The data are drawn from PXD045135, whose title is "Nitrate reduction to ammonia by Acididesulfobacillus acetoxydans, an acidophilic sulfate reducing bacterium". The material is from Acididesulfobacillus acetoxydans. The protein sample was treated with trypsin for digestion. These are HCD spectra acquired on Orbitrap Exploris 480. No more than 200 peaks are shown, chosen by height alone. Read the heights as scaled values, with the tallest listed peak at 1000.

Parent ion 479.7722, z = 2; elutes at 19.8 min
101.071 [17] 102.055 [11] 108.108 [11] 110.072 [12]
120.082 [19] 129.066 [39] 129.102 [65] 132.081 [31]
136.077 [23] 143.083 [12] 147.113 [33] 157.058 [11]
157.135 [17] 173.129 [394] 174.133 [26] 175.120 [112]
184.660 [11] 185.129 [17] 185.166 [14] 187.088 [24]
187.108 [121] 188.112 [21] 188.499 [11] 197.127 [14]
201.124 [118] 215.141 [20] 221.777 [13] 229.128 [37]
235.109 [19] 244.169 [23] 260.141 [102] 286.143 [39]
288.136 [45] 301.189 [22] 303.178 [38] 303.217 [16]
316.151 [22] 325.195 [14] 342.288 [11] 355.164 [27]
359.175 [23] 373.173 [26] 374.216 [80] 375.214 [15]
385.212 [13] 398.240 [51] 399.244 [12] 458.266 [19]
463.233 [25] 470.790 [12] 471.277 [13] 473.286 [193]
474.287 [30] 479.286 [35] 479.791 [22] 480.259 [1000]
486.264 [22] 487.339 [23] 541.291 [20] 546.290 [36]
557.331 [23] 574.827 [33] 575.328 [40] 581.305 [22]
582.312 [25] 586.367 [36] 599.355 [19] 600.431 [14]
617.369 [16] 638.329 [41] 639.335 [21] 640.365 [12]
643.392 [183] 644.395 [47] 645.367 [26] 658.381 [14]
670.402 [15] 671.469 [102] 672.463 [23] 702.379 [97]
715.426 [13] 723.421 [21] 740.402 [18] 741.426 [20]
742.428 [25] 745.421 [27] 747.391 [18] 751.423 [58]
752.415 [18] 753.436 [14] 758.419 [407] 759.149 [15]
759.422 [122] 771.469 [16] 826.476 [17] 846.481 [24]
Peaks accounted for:
y1 175.120
y3 303.178
y4 374.216
y5 473.286
y6 586.367
y7 643.392
y8 758.419
b2 201.124
b3 316.151
b4 373.173
y2-17 229.128
y8-18 740.402
b4-18 355.164
a2 173.129
int AG-28 101.071
int AG 129.066
int LDG 286.143
int DGLV 385.212
a2 isotope 174.133
y5 isotope 474.287
y7 isotope 644.395
y8 isotope 759.422
Putative IDs:
  SLDGLVAGAR	99%
Elemental formula: C40H71N13O14
Theoretical neutral mass: 957.5243 Da
Mass error: +5.7 ppm
Cleavages seen: 7 of 9
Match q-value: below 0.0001
From protein: Lactose synthase/undecaprenyldiphospho-muramoylpentapeptide beta-N-acetylglucosaminyltransferase (DEACI_0080, A0A8S0W1K8)
Location: 250-259
Organism: Acididesulfobacillus acetoxydans
Observed mass: 957.530 Da
Residues the ladder does not order: S1-L2, G8-A9